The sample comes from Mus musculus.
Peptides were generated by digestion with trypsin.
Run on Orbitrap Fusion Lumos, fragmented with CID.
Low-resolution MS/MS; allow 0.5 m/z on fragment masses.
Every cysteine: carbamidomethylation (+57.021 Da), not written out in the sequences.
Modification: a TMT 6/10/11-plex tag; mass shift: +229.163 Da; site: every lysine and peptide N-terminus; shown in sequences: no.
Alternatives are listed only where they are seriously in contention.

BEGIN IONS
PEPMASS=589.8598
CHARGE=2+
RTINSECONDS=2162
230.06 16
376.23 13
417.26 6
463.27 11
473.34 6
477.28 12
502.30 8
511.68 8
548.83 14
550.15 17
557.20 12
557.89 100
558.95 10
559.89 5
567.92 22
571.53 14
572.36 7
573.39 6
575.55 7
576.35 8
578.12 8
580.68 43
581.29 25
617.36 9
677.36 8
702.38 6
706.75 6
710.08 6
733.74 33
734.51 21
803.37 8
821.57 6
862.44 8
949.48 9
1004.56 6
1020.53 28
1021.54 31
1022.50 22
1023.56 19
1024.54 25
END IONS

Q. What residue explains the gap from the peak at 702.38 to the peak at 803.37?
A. The gap is 100.99, which matches threonine (T), residue mass 101.05.

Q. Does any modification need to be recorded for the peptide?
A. The answer is no.

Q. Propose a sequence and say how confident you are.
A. SQGVTTK (0.85); or none of these (0.15)

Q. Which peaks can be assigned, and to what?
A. 376.23 [y1], 477.28 [y2], 677.36 [y4], 862.44 [y6], 502.30 [b3], 702.38 [b5], 803.37 [b6], 417.26 [a2], 580.68 [parent-H2O++]